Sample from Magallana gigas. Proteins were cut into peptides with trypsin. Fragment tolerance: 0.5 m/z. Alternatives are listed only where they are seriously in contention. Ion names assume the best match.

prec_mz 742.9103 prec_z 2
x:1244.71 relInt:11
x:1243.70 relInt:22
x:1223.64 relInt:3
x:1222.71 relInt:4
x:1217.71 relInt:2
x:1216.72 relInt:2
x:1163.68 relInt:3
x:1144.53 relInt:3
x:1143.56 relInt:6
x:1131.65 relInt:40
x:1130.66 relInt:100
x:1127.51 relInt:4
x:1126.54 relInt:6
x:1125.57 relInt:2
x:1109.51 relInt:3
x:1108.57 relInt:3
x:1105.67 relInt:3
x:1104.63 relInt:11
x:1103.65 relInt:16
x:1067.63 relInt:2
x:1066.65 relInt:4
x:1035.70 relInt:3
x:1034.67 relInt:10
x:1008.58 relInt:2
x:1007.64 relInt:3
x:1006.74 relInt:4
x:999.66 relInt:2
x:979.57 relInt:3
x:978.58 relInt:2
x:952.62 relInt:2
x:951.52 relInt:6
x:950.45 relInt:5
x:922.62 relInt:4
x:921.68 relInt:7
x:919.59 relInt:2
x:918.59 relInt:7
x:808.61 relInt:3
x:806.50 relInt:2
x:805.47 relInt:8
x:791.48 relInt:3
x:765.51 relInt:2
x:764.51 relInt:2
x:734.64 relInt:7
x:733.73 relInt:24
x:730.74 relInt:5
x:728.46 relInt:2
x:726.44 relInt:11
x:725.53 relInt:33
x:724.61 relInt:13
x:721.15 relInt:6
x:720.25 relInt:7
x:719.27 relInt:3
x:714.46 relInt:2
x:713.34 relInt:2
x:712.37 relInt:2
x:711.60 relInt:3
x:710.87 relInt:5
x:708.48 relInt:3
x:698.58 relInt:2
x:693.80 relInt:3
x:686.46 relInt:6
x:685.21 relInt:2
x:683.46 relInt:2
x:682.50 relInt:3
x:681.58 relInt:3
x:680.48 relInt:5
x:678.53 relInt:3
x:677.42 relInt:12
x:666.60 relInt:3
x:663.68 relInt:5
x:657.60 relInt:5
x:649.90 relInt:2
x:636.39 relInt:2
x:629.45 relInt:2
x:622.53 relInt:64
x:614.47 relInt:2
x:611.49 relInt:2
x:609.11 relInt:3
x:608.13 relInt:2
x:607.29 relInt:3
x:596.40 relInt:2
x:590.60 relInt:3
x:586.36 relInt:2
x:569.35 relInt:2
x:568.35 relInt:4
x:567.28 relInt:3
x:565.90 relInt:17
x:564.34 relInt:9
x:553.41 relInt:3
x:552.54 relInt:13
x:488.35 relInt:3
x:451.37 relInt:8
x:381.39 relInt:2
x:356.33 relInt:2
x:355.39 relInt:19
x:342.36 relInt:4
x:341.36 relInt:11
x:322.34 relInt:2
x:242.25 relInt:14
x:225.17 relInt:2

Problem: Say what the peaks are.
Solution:
322.34,y2 +M[Oxidation]R
564.34,y4 +LE
677.42,y5 +I
805.47,y6 +Q
918.59,y7 +L
1130.66,y9 +PD
565.90,y9(2+)
1243.70,y10 +L
622.53,y10(2+)
242.25,b2 +LQ
355.39,b3 +L
680.48,b6 +PDL
808.61,b7 +Q
921.68,b8 +I
1034.67,b9 +L
1163.68,b10 +E
225.17,b2-17
791.48,b7-17
1006.74,a9
733.73,parent-18(2+)
356.33,b3 iso1
678.53,y5 iso1
681.58,b6 iso1
806.50,y6 iso1
919.59,y7 iso1
922.62,b8 iso1
1035.70,b9 iso1
1131.65,y9 iso1
1244.71,y10 iso1

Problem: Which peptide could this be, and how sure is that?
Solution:
#1 LQLPDLQILEM[Oxidation]R | confident, 99%

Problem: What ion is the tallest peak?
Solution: The peak at m/z 1130.66 is the ion y9, which here means the last 9 residues (PDLQILEMR), charge 1+.

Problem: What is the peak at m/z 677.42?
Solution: mz=677.42; ion=y5; description=the last 5 residues (ILEMR), charge 1+